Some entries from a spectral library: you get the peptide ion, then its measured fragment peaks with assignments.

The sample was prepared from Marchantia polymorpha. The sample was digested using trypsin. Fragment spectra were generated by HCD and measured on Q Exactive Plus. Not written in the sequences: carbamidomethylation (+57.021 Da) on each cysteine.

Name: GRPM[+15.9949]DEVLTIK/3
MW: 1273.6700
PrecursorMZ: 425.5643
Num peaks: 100
101.071 49
102.055 475 imm E
110.072 46
112.087 48 imm R-NH3
115.087 111
120.081 185
129.102 584 y1-H2O+
130.050 91
130.086 434 y1-NH3+
136.076 173
143.118 49
147.113 999 y1+
153.102 40
155.081 64
157.061 105
157.133 64
172.108 60
173.128 45
175.071 50
175.118 136
181.097 53
183.112 83
183.616 525
185.164 103 int(VL-CO)
187.144 300 int(LT-CO)
197.103 738 b2-NH3+
197.128 88 int(LT-H2O)
197.613 376
201.123 42
213.159 116 int(VL)
214.130 589 b2+
215.139 221 int(LT)
217.081 43
219.134 146
226.118 45
229.612 67 b4++
232.123 69
237.667 58 y4++
242.187 85 y2-H2O+
245.074 159
245.098 85
246.122 45
251.132 45
255.126 170
260.196 529 y2+
262.139 74
287.126 160 b5++
296.124 62
296.196 145 int(VLT-H2O)
296.645 61
305.650 207
310.212 81
310.642 200
311.182 71 b3+
314.207 134 int(VLT)
319.647 397
333.176 47
337.173 96
337.647 165
342.641 85 b6-H2O++
346.178 75
351.646 220 b6++
360.122 206 int(PM[+15.9949]D)
360.174 39
361.244 664 y3+
366.225 56
369.174 105
371.228 45
378.676 57
392.223 67
394.218 69 b4-CH4SO+
398.227 119
401.181 88 b7++
407.225 67
411.245 65
418.228 48
456.317 176 y4-H2O+
458.217 263 b4+
461.169 41
474.328 975 y4+
489.165 100 int(PM[+15.9949]DE)
501.262 40
509.246 351 b5-CH4SO+
536.798 128
542.235 58
555.388 42 y5-H2O+
573.246 673 b5+
573.394 654 y5+
594.310 58
610.291 75
638.287 235 b6-CH4SO+
674.289 104 a6+
684.428 135 y6-H2O+
702.286 636 b6+
702.430 75
707.385 69
737.352 59 b7-CH4SO+
773.354 46
801.352 144 b7+
817.465 44 y7+
Chance of being right: 99%